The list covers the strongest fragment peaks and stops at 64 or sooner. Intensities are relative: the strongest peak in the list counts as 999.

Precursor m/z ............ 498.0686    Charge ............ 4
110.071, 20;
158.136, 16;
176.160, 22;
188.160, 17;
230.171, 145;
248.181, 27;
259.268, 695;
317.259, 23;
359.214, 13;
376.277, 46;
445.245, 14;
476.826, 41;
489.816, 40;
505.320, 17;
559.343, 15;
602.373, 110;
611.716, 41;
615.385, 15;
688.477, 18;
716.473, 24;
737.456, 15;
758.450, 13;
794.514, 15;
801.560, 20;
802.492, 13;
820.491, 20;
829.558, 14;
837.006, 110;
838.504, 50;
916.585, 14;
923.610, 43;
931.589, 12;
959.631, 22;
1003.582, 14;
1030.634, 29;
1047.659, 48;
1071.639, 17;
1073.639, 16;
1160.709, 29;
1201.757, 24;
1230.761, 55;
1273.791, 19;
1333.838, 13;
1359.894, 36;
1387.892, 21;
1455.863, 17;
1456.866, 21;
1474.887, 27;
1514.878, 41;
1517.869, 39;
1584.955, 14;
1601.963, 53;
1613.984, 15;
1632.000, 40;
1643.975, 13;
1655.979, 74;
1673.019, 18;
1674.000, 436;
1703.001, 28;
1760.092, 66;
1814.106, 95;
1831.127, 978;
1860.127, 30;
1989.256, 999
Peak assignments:
ion	m/z
y1 +K(tmt)	376.277
y2 +E	505.320
y3 +P	602.373
y4 +K(tmt)	959.631
y6 +SN	1160.709
y7 +L	1273.791
b1 +(tmt)-E	359.214
b2 +K(tmt)	716.473
b3 +L	829.558
b4 +S	916.585
b5 +N	1030.634
b6 +K(tmt)	1387.892
b8 +PE	1613.984
a2	688.477
a3	801.560
a6	1359.894
parent	1989.256
cleaved tag	230.171
Call: (tmt)-EK(tmt)LSNK(tmt)PEK(tmt)
Probability: 0.90
Close rivals: n/a
Elemental formula: C78[13C]16H161N17[15N]4O24; Calculated mass: 1988.2442 Da; Mass error: +0.6 ppm; Explained intensity: 32%; Bonds covered: 8 of 8; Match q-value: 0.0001; Species: Bacillus subtilis; Order taken from the database: none

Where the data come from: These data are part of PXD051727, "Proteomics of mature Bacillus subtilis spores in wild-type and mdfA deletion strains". organism=Bacillus subtilis PY79. Sample details: strain: PY79; material: mature spores; extract: high pH reversed-phase peptide fraction; fraction: 6. Proteins were digested with trypsin. The spectra were recorded on Orbitrap Fusion.